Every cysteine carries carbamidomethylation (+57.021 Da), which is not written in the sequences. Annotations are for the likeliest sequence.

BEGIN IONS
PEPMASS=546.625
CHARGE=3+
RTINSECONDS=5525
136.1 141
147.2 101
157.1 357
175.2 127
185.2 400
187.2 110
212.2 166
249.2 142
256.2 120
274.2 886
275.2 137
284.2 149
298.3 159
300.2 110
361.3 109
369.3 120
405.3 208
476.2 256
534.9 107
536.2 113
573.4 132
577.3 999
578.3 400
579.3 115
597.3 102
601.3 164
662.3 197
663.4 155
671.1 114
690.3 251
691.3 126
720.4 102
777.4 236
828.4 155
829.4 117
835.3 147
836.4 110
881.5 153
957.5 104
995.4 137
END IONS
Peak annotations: {"immonium Y": 136.1, "y1-H2O": 157.1, "y1": 175.2, "a2": 249.2, "y2-H2O": 256.2, "y2": 274.2, "b3": 405.3, "y4": 476.2, "b4": 536.2, "y5": 577.3, "y5 iso1": 578.3, "y6": 690.3, "y6 iso1": 691.3, "b6": 720.4, "b7": 835.3}
Best match: IYQMLADLITSDVR [high, 99%]
PTMs: none
Calculated mass: 1636.8494 Da
Matched intensity: 54%
Bond coverage: 9 of 13
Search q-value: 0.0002
Precursor neutral mass: 1636.853 Da
Residues whose order the peaks leave open: I1-Q3, L5-A6, S11-D12

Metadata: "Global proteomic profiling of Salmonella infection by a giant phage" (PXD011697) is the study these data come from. Sample source (organism): Salmonella phage SPN3US. The digesting enzyme was trypsin. Spectra from Orbitrap Fusion Lumos. Fragment m/z values are accurate only to about 0.5.